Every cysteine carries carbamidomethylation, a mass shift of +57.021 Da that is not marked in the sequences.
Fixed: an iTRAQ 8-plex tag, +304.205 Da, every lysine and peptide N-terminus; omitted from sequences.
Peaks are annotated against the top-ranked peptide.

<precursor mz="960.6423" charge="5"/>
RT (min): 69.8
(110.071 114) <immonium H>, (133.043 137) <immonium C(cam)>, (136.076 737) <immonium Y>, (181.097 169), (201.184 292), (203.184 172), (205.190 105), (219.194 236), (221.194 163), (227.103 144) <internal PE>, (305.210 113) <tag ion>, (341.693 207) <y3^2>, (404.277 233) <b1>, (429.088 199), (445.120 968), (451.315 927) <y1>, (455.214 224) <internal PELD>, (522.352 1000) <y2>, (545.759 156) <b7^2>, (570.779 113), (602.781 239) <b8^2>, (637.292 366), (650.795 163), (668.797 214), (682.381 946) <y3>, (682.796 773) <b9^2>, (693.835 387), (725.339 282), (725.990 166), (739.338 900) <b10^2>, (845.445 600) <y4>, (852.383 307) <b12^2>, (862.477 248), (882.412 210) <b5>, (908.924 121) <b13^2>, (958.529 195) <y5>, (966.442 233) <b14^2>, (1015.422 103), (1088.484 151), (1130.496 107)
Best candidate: VSM[Oxidation]EDAHNCIPELDNETAM[Oxidation]FSVYDGHGGEEVALYCAK (high)
Modified residues: oxidation on M3 and oxidation on M19; Bond coverage: 14 of 36; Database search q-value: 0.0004; Protein: Protein phosphatase 1G (Ppm1g, F1LNI5); Precursor neutral mass: 4798.175 Da; Residues the ladder does not order: S2-D5, A6-H7, P11-E12, N15-A32

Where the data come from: The origin of the sample is Rattus rattus. The sample: material: INS-1E insulinoma cells; strain: INS-1E. The digesting enzyme was trypsin. Peptides were fragmented with HCD and the spectra were recorded on LTQ Orbitrap Velos.